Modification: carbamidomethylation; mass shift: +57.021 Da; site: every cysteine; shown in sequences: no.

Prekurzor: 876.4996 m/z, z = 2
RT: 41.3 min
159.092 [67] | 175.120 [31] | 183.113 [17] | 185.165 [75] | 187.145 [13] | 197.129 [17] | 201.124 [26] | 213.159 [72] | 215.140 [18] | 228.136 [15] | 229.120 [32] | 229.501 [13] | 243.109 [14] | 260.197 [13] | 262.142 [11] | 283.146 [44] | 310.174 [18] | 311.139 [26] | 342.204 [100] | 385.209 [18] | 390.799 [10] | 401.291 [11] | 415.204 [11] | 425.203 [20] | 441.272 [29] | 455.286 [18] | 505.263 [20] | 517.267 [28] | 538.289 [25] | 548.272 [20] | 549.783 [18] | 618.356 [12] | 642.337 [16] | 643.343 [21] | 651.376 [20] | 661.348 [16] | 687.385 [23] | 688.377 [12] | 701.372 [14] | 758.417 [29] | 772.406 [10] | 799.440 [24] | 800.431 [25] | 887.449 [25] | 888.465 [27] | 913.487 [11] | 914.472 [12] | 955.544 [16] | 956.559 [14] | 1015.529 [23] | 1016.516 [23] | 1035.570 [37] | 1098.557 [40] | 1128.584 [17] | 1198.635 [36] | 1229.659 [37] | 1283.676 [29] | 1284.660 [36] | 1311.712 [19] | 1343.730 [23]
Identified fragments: y(2) +YK at 310.174 | y(3) +D at 425.203 | y(4) +I at 538.289 | y(5) +I at 651.376 | y(9) at 1035.570 | y(10) +Y at 1198.635 | y(11) +L at 1311.712 | b(2) +VI at 213.159 | b(3) +E at 342.204 | b(4) +V at 441.272 | a(2) at 185.165 | int GDVI at 385.209 | int IEVL at 455.286 | int EVLY at 505.263
Proposed sequence: VIEVLYGDVIIIDYK
Probability correct: 99%
Next best: n/a
Chemical formula: C84H134N16O24 | Error: +5.1 ppm | Backbone bonds with an ion: 9 of 14

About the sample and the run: Conditions of this sample: organism: Plasmodium falciparum; strain: NF54; extract: streptavidin pull-down of biotinylated proteins; method: nanoLC-MS/MS Orbitrap Exploris 480 DDA positive mode. Digested with trypsin. Fragmentation: HCD.